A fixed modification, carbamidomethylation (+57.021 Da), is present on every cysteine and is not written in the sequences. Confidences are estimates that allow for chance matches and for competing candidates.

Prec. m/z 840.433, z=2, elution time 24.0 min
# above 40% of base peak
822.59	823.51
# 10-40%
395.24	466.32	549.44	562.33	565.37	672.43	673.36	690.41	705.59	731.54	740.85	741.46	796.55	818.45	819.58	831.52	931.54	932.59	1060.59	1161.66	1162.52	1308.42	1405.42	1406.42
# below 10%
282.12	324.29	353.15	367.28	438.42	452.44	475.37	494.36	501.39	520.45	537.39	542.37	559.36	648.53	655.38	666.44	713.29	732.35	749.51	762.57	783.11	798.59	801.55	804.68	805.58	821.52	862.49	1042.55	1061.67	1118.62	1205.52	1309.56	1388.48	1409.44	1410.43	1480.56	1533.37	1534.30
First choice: AQATFTEIKQSAEQK - almost certain, 99%
Modifications: none
Formula: C72H118N20O26
Backbone bonds with an ion: 9 of 14
Precursor neutral mass: 1678.851 Da
Order taken from the database: A1-Q2, T4-F5, A12-K15
Fragment ions:
- y4+, 475.37
- y5+, 562.33
- y6+, 690.41
- y7+, 818.45
- y8+, 931.54
- y8++, 466.32
- y9+, 1060.59
- y10+, 1161.66
- y12++, 705.59
- y13++, 740.85
- b7+, 749.51
- b8+, 862.49
- b10+, 1118.62
- b11+, 1205.52
- y6-H2O+, 672.43
- y7-NH3+, 801.55
- y9-H2O+, 1042.55
- b5-H2O+, 501.39
- parent-H2O++, 831.52
- y7+ 13C, 819.58
- y8+ 13C, 932.59
- y9+ 13C, 1061.67
- y10+ 13C, 1162.52

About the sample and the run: Derived from Rattus norvegicus. Sample details: strain: Brown Norway; material: retina. Proteins were subjected to digestion with trypsin. Run on LTQ Orbitrap Velos. Fragment m/z values are accurate only to about 0.5.